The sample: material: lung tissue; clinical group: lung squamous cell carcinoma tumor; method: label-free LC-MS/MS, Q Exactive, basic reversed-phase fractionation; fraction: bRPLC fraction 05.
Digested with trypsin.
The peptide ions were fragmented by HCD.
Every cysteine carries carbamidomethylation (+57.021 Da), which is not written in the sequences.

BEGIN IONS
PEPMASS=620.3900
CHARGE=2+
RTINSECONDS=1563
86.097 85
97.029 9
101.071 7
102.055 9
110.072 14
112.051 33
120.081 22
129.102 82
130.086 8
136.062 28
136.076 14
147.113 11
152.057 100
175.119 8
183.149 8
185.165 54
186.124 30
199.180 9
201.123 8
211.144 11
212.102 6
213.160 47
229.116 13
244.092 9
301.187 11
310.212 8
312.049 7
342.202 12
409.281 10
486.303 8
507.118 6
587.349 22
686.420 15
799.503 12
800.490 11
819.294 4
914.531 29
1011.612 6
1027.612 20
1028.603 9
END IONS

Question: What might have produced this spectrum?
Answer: VLIDLVTGKGPK (confidence 99%)

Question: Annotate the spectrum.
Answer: 147.113 = y1 | 301.187 = y3 | 486.303 = y5 | 587.349 = y6 | 686.420 = y7 | 799.503 = y8 | 914.531 = y9 | 1027.612 = y10 | 213.160 = b2 | 129.102 = y1-H2O | 130.086 = y1-NH3 | 185.165 = a2 | 342.202 = internal LID | 86.097 = imm L/I

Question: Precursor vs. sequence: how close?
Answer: Theory gives m/z 620.3872; the error is then +4.5 ppm.

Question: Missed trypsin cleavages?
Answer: Missed cleavages: 1; C-terminal to K9.

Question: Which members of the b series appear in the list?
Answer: b2.